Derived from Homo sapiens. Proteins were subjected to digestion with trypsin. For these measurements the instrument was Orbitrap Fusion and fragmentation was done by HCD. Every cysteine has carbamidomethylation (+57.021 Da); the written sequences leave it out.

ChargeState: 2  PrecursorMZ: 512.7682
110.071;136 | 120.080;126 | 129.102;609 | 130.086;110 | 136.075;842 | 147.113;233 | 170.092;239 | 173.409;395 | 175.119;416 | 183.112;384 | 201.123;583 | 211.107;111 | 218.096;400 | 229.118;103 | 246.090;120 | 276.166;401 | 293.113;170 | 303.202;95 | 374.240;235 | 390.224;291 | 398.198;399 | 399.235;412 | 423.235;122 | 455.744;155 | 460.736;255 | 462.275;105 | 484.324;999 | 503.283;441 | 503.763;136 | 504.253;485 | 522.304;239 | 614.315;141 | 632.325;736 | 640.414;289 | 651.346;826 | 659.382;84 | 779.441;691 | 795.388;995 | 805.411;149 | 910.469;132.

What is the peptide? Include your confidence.
NMKEVFTR
Posterior probability: 99%
Alternative assignments: none close

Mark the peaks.
651.346 [y5+], 779.441 [y6+], 504.253 [p-NH3++], 175.119 [y1+], 276.166 [y2+], 218.096 [a2+], 390.224 [y6++], 522.304 [y4+], 455.744 [y7++], 503.763 [p-H2O++], 120.080 [imm. F], 423.235 [y3+], 246.090 [b2+]

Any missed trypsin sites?
No cut occurred after K3, so the count is 1.

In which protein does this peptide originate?
Creatine kinase B-type (CKB, P12277), residues 245 to 252.

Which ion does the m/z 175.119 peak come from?
That peak, m/z 175.119, is y1+: the last residue (R), charge 1+.

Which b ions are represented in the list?
b2.